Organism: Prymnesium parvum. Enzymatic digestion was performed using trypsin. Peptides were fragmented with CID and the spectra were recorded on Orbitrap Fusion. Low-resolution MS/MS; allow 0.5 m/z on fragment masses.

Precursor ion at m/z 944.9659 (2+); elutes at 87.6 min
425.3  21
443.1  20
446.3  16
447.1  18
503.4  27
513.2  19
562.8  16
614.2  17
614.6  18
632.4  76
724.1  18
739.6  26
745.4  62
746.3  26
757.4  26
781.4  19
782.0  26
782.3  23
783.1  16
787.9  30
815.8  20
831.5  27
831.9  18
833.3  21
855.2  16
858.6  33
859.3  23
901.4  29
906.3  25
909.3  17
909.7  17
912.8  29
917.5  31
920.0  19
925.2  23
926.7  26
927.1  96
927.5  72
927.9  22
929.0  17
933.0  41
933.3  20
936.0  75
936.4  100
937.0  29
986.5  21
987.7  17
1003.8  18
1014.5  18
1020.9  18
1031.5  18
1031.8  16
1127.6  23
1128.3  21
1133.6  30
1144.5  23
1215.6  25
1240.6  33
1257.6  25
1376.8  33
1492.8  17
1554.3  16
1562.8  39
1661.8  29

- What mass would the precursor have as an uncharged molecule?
  Applying (m/z − 1.00728) × 2 yields 1887.917 Da.

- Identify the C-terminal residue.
  Lysine (K)

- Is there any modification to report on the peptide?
  Yes. To be listed: oxidation on M8.

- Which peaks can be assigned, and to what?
  y4+ 446.3
y5+ +G 503.4
y6+ +E 632.4
y7+ +L 745.4
y8+ +L 858.6
y10+ +GA 986.5
y11+ +M(+15.99) 1133.6
y13+ +NE 1376.8
y15+ +AD 1562.8
y15++ 782.0
y16+ +V 1661.8
y16++ 831.5
b5+ 513.2
b10+ 1031.5
b11+ +L 1144.5
b12+ +L 1257.6
b10-NH3+ 1014.5
b11-NH3+ 1127.6
b12-NH3+ 1240.6
precursor-H2O++ 936.4
y7+ iso1 746.3

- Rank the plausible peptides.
  QVVADNEM(+15.99)GALLEGLDAK
Est. probability: 0.99
Alternatives: none

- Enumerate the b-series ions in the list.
  b5, b10, b11 and b12.